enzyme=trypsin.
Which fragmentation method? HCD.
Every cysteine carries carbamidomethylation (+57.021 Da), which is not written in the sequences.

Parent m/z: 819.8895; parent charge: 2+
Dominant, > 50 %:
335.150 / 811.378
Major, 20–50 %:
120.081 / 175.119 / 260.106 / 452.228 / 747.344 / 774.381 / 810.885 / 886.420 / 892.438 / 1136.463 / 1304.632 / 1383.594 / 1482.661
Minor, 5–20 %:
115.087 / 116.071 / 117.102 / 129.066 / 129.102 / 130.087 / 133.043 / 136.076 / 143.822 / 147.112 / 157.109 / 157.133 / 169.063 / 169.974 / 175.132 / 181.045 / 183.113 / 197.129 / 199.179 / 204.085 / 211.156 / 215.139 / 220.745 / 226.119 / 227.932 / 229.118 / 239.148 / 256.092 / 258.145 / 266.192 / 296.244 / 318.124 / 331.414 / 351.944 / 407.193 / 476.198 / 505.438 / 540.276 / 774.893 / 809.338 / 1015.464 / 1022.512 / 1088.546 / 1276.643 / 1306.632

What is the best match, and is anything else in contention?
RVCFSIEPVSECR - 99%

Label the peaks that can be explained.
* 175.12 = y1
* 335.15 = y2
* 747.34 = y6
* 1383.59 = y11
* 1482.66 = y12
* 892.44 = b7
* 1088.55 = b9
* 1304.63 = b11
* 157.11 = y1-H2O
* 318.12 = y2-NH3
* 239.15 = b2-NH3
* 1276.64 = a11
* 810.89 = precursor-H2O^2
* 811.38 = precursor-NH3^2
* 197.13 = int PV
* 260.11 = int VC
* 120.08 = imm F
* 133.04 = imm C(cam)

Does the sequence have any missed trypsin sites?
1, located after R1.

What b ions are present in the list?
b7, b9 and b11.

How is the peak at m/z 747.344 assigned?
m/z 747.344 is identified as y6, representing the last 6 residues (PVSECR), charge 1+.

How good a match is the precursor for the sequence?
Calculated m/z 819.8900 implies an error of -0.6 ppm.